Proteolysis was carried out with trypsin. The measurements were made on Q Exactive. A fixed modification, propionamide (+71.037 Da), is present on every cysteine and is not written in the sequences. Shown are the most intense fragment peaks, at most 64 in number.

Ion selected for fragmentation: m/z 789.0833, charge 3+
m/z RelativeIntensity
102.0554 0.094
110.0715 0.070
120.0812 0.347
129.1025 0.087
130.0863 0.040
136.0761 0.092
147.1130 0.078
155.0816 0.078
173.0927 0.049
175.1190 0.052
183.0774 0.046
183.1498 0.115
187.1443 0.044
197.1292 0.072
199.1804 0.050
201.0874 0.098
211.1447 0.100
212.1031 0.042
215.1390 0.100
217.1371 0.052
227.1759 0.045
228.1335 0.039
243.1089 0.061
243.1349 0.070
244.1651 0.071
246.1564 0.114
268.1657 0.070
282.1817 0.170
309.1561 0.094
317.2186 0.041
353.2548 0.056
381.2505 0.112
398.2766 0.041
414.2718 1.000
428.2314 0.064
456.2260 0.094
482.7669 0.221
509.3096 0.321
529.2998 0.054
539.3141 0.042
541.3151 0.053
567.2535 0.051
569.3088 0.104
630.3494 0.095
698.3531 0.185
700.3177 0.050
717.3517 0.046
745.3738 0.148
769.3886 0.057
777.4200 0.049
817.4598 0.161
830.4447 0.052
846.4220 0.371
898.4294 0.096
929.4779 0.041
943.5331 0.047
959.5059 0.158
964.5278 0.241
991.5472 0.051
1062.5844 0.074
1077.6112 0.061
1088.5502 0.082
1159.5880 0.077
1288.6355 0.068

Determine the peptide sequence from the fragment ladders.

Neutral mass 2364.228 Da (precursor m/z 789.0833, 3+).

Starting from water plus a proton (19.018), the y series reads from the C-terminus:
y1 147.1130: +128.0952 = K
y3 317.2186: +170.1056 = a gap that could be A + V, or G + L/I
y4 414.2718: +97.0532 = P
y5 529.2998: +115.0280 = D
y6 630.3494: +101.0496 = T
y7 745.3738: +115.0244 = D
y8 846.4220: +101.0482 = T
y9 959.5059: +113.0839 = L/I
y10 1088.5502: +129.0443 = E
y11 1159.5880: +71.0378 = A
y12 1288.6355: +129.0475 = E
Last y -> MH+ (whole peptide): 1076.60 = a gap, not read here

b ladder as read from the N-terminus, with a proton (1.007) as the base:
b2 211.1447: +210.1374 = a gap that could be L/I + P
b3 282.1817: +71.0370 = A
b4 381.2505: +99.0688 = V
b5 509.3096: +128.0591 = Q
b ion 817.4598: +308.1502 = a gap, not read here
b ion 964.5278: +147.0680 = F
b ion 1077.6112: +113.0834 = L/I

Result: <gap 210.1374>AVQ<gap 308.1502>FLEAELTDTDP<gap 170.1056>K, incomplete where a mass is shown. L = Leu or Ile.

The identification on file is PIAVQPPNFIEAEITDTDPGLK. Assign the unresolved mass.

PI accounts for the 210.1374 gap (calc. 210.137).
PPN accounts for the 308.1502 gap (calc. 308.148).
GL accounts for the 170.1056 gap (calc. 170.106).
Total: 2364.221 Da calculated, 2364.228 Da from the precursor.

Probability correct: 0.99
Ion assignments: imm E = 102.0554, imm F = 120.0812, y1-H2O = 129.1025, y1-NH3 = 130.0863, y1 = 147.1130, int(PG) = 155.0816, int(EA-CO) = 173.0927, int(EA-H2O) = 183.0774, a2 = 183.1498, int(IT-CO) = 187.1443, int(IT-H2O) = 197.1292, int(EA) = 201.0874, b2 = 211.1447, int(PN) = 212.1031, int(IT) = 215.1390, int(VQ) = 228.1335, int(IE) = 243.1349, int(PGL) = 268.1657, b3 = 282.1817, int(PPN) = 309.1561, y3 = 317.2186, a4 = 353.2548, b4 = 381.2505, y4 = 414.2718, int(PPNF) = 456.2260, b5 = 509.3096, y5 = 529.2998, int(PPNFI) = 569.3088, y6 = 630.3494, int(PPNFIE) = 698.3531, y7 = 745.3738, b8 = 817.4598, y8 = 846.4220, y9 = 959.5059, b9 = 964.5278, b10 = 1077.6112, y10 = 1088.5502, y11 = 1159.5880, y12 = 1288.6355